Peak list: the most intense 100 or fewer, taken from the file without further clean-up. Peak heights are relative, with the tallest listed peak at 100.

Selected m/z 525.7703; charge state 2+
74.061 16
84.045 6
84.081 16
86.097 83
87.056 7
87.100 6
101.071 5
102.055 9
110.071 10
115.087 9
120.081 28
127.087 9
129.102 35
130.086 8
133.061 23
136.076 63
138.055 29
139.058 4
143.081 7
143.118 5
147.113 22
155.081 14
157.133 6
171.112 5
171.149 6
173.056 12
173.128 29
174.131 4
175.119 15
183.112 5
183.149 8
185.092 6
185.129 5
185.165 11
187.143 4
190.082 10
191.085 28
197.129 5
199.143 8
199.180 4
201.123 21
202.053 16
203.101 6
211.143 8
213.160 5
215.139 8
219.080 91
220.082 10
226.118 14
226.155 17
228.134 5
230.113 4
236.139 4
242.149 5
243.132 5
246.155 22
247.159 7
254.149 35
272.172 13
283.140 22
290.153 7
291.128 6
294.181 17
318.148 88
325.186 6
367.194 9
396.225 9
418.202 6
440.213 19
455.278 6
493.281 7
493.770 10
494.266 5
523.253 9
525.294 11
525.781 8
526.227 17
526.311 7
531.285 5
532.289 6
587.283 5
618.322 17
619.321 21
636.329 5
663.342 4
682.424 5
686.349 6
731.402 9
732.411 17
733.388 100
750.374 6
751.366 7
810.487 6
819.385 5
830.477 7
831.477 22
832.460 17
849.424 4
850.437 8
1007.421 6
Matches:
  M(ox)AVPINDFK [very high]
Modifications: oxidation on M1
Formula: C47H75N11O14S
Mass error: +4.3 ppm
Explained intensity: 48%
Bond coverage: 6 of 8
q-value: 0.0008
Order not shown by the fragments: M1-A2, N6-D7
Assignments: imm(K-17) = 84.081, imm(L/I) = 86.097, imm(N) = 87.056, imm(L/I) isotope = 87.100, imm(F) = 120.081, y1-18 = 129.102, y1-17 = 130.086, y1 = 147.113, b2-64 = 155.081, a2 = 191.085, b2 = 219.080, b2 isotope = 220.082, b3-64 = 254.149, a3 = 290.153, y2 = 294.181, b3 = 318.148, int. PIN = 325.186, y6^2+ = 367.194, int. PIND = 440.213, p-64^2+ = 493.770, y4 = 523.253, int. PINDF = 587.283, y5-18 = 618.322, y5 = 636.329, y6 = 733.388, y7 = 832.460

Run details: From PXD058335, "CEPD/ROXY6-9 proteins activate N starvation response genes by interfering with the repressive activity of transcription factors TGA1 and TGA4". Taxonomy: Arabidopsis thaliana. Sample conditions: strain: Col-0; material: root; treatment: biotin 150 µM, 1 h; extract: streptavidin pull-down of biotinylated proteins. Protease: trypsin. Which instrument? Q Exactive HF. These are deconvoluted peaks, so an ion of higher charge, the precursor included, can appear at its 1+ m/z.